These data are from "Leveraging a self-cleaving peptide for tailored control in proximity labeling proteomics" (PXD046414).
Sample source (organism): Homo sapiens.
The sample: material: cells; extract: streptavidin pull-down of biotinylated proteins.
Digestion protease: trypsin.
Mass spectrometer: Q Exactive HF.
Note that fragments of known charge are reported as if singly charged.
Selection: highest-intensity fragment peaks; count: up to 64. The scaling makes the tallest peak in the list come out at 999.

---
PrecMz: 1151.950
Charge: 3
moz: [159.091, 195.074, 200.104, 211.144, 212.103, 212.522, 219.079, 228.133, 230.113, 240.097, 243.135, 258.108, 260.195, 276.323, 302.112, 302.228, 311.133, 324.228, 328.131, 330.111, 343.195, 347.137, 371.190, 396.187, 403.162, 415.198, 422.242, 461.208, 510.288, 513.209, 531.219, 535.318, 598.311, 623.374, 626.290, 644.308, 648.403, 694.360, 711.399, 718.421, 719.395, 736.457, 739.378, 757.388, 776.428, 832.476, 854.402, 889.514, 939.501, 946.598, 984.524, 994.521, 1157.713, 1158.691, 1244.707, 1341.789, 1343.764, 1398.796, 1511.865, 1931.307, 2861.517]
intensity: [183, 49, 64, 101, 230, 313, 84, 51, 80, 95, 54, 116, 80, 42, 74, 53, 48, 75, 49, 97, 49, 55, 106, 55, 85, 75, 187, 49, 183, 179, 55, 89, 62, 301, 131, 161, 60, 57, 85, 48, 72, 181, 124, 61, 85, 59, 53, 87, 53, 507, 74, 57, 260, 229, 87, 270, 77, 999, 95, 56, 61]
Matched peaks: 260.195: y(2), 510.288: y(4), 623.374: y(5), 736.457: y(6), 946.598: y(8), 1157.713: y(10), 1244.707: y(11), 1341.789: y(12), 1398.796: y(13), 1511.865: y(14), 230.113: b(3), 531.219: b(5), 644.308: b(6), 757.388: b(7), 984.524: b(9), 212.103: b(3)-18, 513.209: b(5)-18, 626.290: b(6)-18, 739.378: b(7)-18, 854.402: b(8)-17, 200.104: QA internal, 211.144: PL internal, 219.079: AM(+15.99) internal, 228.133: LN internal, 240.097: EQ-18 internal, 243.135: LE internal, 258.108: EQ internal, 302.112: WD internal, 324.228: PLI internal, 347.137: QAM(+15.99) internal, 371.190: LEQ internal, 396.187: PSPN internal, 403.162: TWD internal, 415.198: WDI internal, 422.242: PNPL internal, 648.403: PNPLIL internal, 159.091: W immonium
Top candidate: GATWDILNLADALLEQAM(+15.99)IGPSPNPLILSYLK (90%)
Modified residues: oxidation on M18 | Formula: C158H253N37O47S | Bonds covered: 15 of 31 | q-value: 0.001 | Protein: Mediator of RNA polymerase II transcription subunit 24 (MED24, O75448)